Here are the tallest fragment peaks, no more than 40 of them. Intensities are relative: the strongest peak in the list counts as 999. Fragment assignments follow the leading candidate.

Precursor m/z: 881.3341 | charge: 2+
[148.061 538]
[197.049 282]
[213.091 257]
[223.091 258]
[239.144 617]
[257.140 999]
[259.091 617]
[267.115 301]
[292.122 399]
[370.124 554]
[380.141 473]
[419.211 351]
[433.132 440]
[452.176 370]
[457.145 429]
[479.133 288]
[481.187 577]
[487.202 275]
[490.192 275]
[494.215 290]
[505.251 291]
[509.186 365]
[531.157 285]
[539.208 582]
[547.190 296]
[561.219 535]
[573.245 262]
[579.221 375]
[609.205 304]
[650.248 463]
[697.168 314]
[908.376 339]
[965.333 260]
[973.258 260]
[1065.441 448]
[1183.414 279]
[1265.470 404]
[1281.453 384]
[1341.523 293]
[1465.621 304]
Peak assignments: 148.061 -> y1 +E; 481.187 -> y4 +FGE; 1183.414 -> y10; 292.122 -> b2 +YQ; 579.221 -> b5 +DAT; 650.248 -> b6 +A; 908.376 -> b8 +EE; 1281.453 -> b11 +EED; 259.091 -> y2-H2O; 965.333 -> y8-H2O; 561.219 -> b5-H2O
Call: YQDATAEEEEDFGEE
Estimated confidence: 0.90
Modifications: none | Elemental formula: C73H100N16O35 | Monoisotopic mass: 1760.6537 Da | Precursor mass error: -0.0 ppm | Cleavages seen: 6 of 14 | Protein match: Tubulin beta chain (TUBB, P07437) | Location: 425-439 | Neutral mass: 1760.654 Da

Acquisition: Material from Homo sapiens was analysed. HLA-DQ affinity purification with SPVL3 antibody from cell pellets, acid elution, offline C18 RP-HPLC fractionation at pH 2 (2-min fractions), with iRT peptides added; nanoLC C18 gradient, TripleTOF 5600, positive mode IDA with CID. Recorded for this sample: run type: fraction series; strain: IHW09023; material: HLA-homozygous B lymphoblastoid cells; medium: RPMI with 15% fetal bovine serum and sodium pyruvate; extract: HLA-DQ-bound peptides (SPVL3 antibody affinity eluate); fraction: RP-HPLC fraction 19. Sample preparation did not include digestion with a protease. The instrument was TripleTOF 5600.